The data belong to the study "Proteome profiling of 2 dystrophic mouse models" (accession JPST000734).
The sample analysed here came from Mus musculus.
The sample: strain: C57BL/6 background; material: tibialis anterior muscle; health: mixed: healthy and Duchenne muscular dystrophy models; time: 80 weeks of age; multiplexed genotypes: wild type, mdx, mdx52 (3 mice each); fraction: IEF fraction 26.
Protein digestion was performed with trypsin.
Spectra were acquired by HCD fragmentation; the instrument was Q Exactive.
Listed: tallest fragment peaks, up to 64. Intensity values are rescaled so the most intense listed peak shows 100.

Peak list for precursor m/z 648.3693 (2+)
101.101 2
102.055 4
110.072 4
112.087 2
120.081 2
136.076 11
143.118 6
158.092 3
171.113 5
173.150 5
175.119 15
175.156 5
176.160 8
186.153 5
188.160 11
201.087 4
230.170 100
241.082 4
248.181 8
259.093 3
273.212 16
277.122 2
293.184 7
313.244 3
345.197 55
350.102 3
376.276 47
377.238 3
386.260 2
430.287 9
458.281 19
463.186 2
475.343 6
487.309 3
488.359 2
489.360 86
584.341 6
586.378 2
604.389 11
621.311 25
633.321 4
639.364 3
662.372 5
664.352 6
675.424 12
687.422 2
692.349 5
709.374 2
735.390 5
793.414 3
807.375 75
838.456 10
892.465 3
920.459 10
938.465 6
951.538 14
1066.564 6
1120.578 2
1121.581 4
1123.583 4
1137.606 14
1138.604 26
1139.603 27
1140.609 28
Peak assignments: 230.170 -> whole tag, 277.122 -> LM[Dioxidation] internal, 345.197 -> b1, 350.102 -> M[Dioxidation]AD internal, 376.276 -> y1, 430.287 -> a2, 458.281 -> b2, 463.186 -> LM[Dioxidation]AD internal, 489.360 -> y2, 586.378 -> y3-H2O, 604.389 -> y3, 621.311 -> b3, 639.364 -> p-H2O++, 664.352 -> a4, 675.424 -> y4, 692.349 -> b4, 807.375 -> b5, 838.456 -> y5, 892.465 -> a6, 920.459 -> b6, 951.538 -> y6
Putative peptide: [TMT6plex]-DLM[Dioxidation]ADLK[TMT6plex]
Chance of being right: 90%
Mods: a TMT 6/10/11-plex tag on the N-terminus, dioxidation on M3 and a TMT 6/10/11-plex tag on K7
Chemical formula: C50[13C]8H100N10[15N]2O18S
Monoisotopic mass: 1294.7208 Da
Explained intensity: 63%
Cleavages seen: 6 of 6
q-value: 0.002
Observed mass: 1294.724 Da
Stretches of unproven order: none